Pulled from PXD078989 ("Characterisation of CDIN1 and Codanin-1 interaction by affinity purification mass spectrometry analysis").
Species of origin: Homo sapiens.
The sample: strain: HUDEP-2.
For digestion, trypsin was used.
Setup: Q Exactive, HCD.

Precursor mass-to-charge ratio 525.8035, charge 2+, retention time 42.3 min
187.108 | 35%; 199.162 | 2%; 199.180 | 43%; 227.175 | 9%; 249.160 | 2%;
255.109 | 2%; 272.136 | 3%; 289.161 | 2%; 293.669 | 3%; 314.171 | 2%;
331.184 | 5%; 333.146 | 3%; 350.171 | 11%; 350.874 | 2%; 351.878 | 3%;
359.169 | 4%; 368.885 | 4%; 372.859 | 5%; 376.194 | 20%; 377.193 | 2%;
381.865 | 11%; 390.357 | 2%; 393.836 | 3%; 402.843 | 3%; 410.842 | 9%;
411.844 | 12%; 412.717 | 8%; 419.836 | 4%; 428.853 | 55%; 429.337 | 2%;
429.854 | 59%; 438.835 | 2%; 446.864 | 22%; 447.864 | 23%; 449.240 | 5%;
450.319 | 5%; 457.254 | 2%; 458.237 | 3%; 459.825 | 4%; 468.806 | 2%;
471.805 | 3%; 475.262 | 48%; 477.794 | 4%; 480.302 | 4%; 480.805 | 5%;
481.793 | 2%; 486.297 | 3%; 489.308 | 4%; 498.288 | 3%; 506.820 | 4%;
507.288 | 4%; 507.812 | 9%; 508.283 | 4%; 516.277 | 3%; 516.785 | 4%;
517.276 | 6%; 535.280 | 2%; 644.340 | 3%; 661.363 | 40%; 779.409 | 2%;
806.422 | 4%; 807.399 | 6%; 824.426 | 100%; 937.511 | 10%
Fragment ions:
187.108,VS internal
199.180,a2+
227.175,b2+
272.136,y2-NH3+
289.161,y2+
331.184,y5++
350.171,YK[+58.0055] internal
359.169,y3-NH3+
376.194,y3+
412.717,y6++
449.240,YK[+58.0055]V internal
457.254,y4-H2O+
458.237,y4-NH3+
475.262,y4+
644.340,y5-NH3+
661.363,y5+
806.422,y6-H2O+
807.399,y6-NH3+
824.426,y6+
937.511,y7+
Likeliest peptide: LIYK[+58.0055]VSNR [0.75]
Precursor neutral mass: 1049.592 Da